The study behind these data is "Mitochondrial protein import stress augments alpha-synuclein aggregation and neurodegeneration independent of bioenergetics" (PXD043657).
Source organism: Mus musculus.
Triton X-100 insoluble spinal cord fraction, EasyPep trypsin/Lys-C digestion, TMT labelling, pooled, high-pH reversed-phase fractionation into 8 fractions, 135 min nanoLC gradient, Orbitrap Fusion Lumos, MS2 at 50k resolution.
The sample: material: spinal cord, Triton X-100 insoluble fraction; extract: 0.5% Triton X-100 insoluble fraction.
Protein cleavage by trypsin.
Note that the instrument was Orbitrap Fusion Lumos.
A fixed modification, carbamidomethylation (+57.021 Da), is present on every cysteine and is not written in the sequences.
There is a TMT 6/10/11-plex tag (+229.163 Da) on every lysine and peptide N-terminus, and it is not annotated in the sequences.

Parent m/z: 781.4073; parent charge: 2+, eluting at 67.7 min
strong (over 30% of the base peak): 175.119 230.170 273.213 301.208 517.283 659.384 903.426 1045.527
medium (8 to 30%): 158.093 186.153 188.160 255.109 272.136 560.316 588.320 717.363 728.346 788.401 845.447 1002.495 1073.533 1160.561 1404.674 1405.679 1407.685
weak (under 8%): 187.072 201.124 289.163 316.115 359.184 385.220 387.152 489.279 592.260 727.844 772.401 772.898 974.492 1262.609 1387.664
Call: ATDAEADVASLNR
Chance of being right: 99%
Mods: only the fixed ones
Calculated monoisotopic mass: 1560.7947 Da
Explained intensity: 85%
Cleavages seen: 11 of 12
Observed mass: 1560.800 Da
Stretches of unproven order: T2-D3
Ion assignments:
- 158.093: y(1)-NH3+
- 175.119: y(1)+
- 187.072: int DA
- 201.124: int SL
- 230.170: intact tag
- 272.136: y(2)-NH3+
- 273.213: a(1)+
- 289.163: y(2)+
- 301.208: b(1)+
- 316.115: int DAE
- 385.220: y(3)-NH3+
- 387.152: int DAEA
- 489.279: y(4)+
- 517.283: b(3)+
- 560.316: y(5)+
- 588.320: b(4)+
- 659.384: y(6)+
- 717.363: b(5)+
- 772.401: precursor-H2O++
- 772.898: precursor-NH3++
- 788.401: b(6)+
- 845.447: y(8)+
- 903.426: b(7)+
- 974.492: y(9)+
- 1002.495: b(8)+
- 1045.527: y(10)+
- 1073.533: b(9)+
- 1160.561: b(10)+